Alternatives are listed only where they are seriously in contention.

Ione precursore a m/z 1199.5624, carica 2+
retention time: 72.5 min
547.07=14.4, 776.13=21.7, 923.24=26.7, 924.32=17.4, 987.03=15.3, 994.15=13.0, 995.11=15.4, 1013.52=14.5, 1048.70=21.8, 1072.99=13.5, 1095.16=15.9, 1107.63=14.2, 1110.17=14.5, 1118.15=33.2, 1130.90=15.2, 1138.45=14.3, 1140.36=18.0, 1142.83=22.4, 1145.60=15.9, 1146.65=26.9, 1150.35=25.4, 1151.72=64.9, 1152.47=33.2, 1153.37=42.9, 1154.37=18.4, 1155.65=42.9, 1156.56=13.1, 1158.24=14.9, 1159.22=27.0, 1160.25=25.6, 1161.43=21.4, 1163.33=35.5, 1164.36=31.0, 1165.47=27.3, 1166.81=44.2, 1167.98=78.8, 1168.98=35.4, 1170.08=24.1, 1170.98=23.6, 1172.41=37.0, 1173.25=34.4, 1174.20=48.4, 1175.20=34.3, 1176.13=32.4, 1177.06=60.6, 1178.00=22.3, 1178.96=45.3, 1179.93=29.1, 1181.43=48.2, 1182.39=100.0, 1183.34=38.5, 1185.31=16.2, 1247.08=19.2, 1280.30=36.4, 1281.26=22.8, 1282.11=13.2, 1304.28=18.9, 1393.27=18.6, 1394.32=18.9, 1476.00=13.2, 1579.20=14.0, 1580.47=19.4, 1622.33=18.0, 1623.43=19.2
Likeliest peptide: STDASLDEWLQGTAFTQSQANK (prob. 90%)
Theoretical neutral mass: 2397.1084 Da
Error: +0.8 ppm
Intensity explained: 18%
Cleavages seen: 8 of 21
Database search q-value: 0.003
Precursor neutral mass: 2397.110 Da
Ions assigned:
y5 547.07
y7 776.13
y8 923.24
y8 13C 924.32
b9-H2O 987.03
y9 994.15
y10 1095.16
b10 1118.15
y11 1152.47
y12 1280.30
y12 13C 1281.26
y13 1393.27
y13 13C 1394.32
b15 1622.33
b15 13C 1623.43

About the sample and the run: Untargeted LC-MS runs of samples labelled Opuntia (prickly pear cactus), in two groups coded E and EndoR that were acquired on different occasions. Protease for the digest: trypsin. Method used for fragmentation: CID. Fragment m/z values are accurate only to about 0.5.